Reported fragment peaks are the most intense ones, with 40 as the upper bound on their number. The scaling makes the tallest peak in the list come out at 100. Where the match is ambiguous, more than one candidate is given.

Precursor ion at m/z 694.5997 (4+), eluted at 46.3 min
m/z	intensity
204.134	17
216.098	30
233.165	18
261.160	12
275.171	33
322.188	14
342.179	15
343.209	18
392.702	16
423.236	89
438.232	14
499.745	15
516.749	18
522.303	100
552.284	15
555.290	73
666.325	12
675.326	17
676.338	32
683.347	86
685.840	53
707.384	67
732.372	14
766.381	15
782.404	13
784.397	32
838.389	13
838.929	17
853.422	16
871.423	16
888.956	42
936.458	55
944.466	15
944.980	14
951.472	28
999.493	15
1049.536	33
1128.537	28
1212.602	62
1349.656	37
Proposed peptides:
- SVRPDQTSQTNVLHYLNDGQVTFR (confident, 99%)
Mods: none
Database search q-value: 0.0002
Taxon: Saccharomyces cerevisiae
Neutral mass: 2774.370 Da
Order not fixed by the main ion series: S1-R3, P4-D5, T10-L13, N17-D18, G19-Q20, F23-R24
Explained peaks: internal-SQ = 216.098; y2 = 322.188; b6++ = 342.179; b3 = 343.209; b7++ = 392.702; y3 = 423.236; y4 = 522.303; b5 = 555.290; b6-NH3 = 666.325; y11++ = 675.326; b6 = 683.347; y6 = 707.384; b7-H2O = 766.381; b14++ = 782.404; b7 = 784.397; b8-H2O = 853.422; b8 = 871.423; y15++ = 888.956; y8 = 936.458; y16-NH3++ = 944.466; b9 = 999.493; y9 = 1049.536; y10 = 1212.602; y11 = 1349.656

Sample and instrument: The specimen is from Saccharomyces cerevisiae. Conditions of this sample: strain: BY4741; material: cells; genotype: ARD1-protein A tagged; treatment: bait Ard1p (NatA); extract: IgG affinity purification of translating ribosomes (sel-TRAP). Protease used: trypsin. Fragment spectra were generated by HCD and measured on Q Exactive.